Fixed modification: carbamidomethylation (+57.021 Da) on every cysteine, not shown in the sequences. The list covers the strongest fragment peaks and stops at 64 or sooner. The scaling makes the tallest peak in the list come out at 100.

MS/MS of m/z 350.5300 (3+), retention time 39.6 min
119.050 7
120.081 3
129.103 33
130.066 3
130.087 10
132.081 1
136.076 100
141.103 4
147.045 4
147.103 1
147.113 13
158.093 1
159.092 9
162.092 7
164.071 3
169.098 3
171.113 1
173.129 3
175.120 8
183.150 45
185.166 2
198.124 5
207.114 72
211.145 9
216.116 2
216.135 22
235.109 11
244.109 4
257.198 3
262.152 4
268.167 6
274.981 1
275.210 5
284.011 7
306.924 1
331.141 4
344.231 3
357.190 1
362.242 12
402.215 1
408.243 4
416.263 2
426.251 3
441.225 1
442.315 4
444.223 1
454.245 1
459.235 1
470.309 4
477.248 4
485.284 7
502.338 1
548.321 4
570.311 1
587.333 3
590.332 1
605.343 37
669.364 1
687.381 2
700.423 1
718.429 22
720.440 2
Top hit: YAPLGWSKK [good]
Modified residues: none; Chemical formula: C51H76N12O12; Calculated mass: 1048.5706 Da; Mass error: -2.3 ppm; Share of listed intensity explained: 83%; Protein: Cytoplasmic dynein 1 heavy chain 1 (DYNC1H1, Q14204); Stretches of unproven order: Y1-A2
Labelled peaks: 136.08 (immonium Y), 207.11 (a2), 183.15 (internal PL-CO), 605.34 (y5), 129.10 (y1-H2O), 216.14 (internal SK), 718.43 (y6), 147.11 (y1), 362.24 (y3), 235.11 (b2), 130.09 (y1-NH3), 159.09 (immonium W), 211.15 (internal PL), 268.17 (internal PLG), 275.21 (y2), 198.12 (internal SK-H2O), 244.11 (internal GW), 408.24 (y7++), 548.32 (y4), 141.10 (internal AP-CO), 331.14 (internal GWS), 587.33 (y5-H2O), 257.20 (y2-H2O), 344.23 (y3-H2O), 169.10 (internal AP), 216.12 (internal GW-CO), 444.22 (internal LGWS), 459.24 (internal GWSK), 402.22 (internal WSK), 171.11 (internal LG), 454.25 (internal PLGW), 700.42 (y6-H2O)

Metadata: The sample comes from Homo sapiens. Protease for the digest: trypsin. Fragmented by HCD.